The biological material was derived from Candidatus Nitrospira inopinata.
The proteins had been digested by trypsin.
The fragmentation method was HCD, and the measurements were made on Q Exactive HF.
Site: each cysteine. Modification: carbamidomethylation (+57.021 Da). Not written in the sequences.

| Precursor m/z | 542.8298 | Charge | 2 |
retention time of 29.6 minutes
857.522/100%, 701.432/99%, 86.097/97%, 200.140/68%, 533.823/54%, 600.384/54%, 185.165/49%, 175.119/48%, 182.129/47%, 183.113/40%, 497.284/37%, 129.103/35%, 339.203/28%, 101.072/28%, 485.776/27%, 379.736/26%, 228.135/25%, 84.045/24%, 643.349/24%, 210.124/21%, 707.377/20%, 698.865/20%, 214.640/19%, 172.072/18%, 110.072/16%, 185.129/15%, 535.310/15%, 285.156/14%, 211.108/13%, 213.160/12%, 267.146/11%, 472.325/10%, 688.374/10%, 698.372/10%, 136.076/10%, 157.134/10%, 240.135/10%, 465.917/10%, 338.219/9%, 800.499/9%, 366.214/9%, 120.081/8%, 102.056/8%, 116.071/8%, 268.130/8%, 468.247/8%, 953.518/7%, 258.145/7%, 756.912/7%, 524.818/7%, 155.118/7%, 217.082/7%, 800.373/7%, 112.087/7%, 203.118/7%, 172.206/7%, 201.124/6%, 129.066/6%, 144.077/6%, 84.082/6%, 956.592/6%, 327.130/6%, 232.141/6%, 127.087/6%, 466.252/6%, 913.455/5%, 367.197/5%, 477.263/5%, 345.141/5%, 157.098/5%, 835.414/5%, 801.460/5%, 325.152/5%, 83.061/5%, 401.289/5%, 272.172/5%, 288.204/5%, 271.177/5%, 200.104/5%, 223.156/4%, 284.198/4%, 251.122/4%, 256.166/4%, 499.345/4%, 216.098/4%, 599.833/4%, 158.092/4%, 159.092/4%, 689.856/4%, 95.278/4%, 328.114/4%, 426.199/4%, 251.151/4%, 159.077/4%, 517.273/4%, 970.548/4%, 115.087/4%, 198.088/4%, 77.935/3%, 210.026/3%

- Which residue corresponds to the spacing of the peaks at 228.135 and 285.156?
  Taking the difference yields 57.021, in agreement with glycine (G), residue mass 57.021.

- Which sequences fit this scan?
  QVGVTGAALLR (firm)

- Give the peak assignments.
  857.522: y9
701.432: y7
86.097: Imm-L/I
200.140: a2
533.823: prec-H2O++
600.384: y6
175.119: y1
183.113: int(VT-H2O)
129.103: int(VG-CO)
101.072: a1
228.135: b2
84.045: Imm-Q-NH3
210.124: b2-H2O
185.129: int(AL)
285.156: b3
211.108: b2-NH3
267.146: b3-H2O
472.325: y4
157.134: int(AL-CO)
240.135: int(GVT-H2O)
800.499: y8
366.214: b4-H2O
268.130: b3-NH3
468.247: b5-NH3
258.145: int(GVT)
112.087: Imm-R-NH3
201.124: int(VT)
129.066: int(GA)
956.592: y10
367.197: b4-NH3
157.098: int(VG)
401.289: y3
288.204: y2
271.177: y2-NH3
200.104: int(GAA)
256.166: int(VGV)
158.092: y1-NH3
159.077: int(TG)

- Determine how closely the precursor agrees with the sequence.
  With a calculated m/z of 542.8273, the error comes to +4.6 ppm.

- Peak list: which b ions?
  b2 and b3.